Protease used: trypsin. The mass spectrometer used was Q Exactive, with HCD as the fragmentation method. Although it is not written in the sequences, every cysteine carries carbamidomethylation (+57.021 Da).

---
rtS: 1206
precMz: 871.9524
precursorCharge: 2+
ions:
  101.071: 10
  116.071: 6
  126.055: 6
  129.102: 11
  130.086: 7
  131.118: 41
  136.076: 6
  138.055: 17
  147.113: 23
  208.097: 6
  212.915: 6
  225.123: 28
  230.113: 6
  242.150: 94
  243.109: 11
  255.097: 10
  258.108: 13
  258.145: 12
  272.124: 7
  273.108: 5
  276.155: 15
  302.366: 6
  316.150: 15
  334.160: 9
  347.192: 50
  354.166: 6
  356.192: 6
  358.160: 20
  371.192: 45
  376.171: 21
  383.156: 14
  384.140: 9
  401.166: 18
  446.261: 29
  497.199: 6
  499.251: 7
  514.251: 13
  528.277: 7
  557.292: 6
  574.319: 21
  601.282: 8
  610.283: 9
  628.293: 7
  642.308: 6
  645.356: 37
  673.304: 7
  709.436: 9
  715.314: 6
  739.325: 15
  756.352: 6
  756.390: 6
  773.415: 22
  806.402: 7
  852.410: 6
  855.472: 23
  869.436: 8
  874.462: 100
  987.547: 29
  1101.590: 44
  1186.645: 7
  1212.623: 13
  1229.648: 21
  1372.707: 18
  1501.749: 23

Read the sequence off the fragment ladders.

At charge 2+, a precursor m/z of 871.9524 gives a neutral mass of 1741.890 Da.

Series: y; read from: C-terminus; start: water plus a proton (19.018):
y1 147.113: +128.095 = K
y2 276.155: +129.042 = E
y3 347.192: +71.037 = A
y4 446.261: +99.069 = V
y5 574.319: +128.058 = Q
y6 645.356: +71.037 = A
y7 773.415: +128.059 = Q
y8 874.462: +101.047 = T
y9 987.547: +113.085 = L/I
y10 1101.590: +114.043 = N
y11 1229.648: +128.058 = Q
y12 1372.707: +143.059 = E(+14.02)
y13 1501.749: +129.042 = E
Going from the last y ion to the whole peptide (MH+): 241.15 = a gap (could be L/I + Q, in either order)

From a start of one proton (1.007), the b ions read from the N-terminal end:
b2 242.150: +241.143 = a gap (could be L/I + Q, in either order)
b3 371.192: +129.042 = E
b4 514.251: +143.059 = E(+14.02)
b5 642.308: +128.057 = Q
b6 756.352: +114.044 = N
b7 869.436: +113.084 = L/I

Together the steps give <241.143>EE(me)QNLTQAQVAEK, with each open stretch written as its mass. I and L are not distinguished.

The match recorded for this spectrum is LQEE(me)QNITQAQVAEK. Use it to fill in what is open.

LQ accounts for the 241.143 gap (calc. 241.143).
Calculated mass 1741.885 Da; observed 1741.890 Da.

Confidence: very likely
Peaks accounted for:
ion	m/z
y8	874.462
b2	242.150
y3	347.192
b3	371.192
y10	1101.590
y6	645.356
y9	987.547
y4	446.261
b2-NH3	225.123
y13	1501.749
y1	147.113
y7	773.415
y11	1229.648
y5	574.319
internal-QEE(me)	401.166
y12	1372.707
y2	276.155
b6-NH3	739.325
internal-QEE(me)-H2O	383.156
y11-NH3	1212.623
b4	514.251
internal-QE	258.108
y2-H2O	258.145
y1-H2O	129.102
internal-QN	243.109
internal-EE(me)-H2O	255.097
imm(Q)	101.071
b7	869.436
y1-NH3	130.086
y14-H2O^2	806.402
internal-E(me)Q	272.124
internal-E(me)QNI	499.251
b6	756.352
b7-NH3	852.410
internal-QNI	356.192
b5	642.308
y5-NH3	557.292
b3-NH3	354.166
y7-NH3	756.390
internal-TQ	230.113
internal-EE(me)	273.108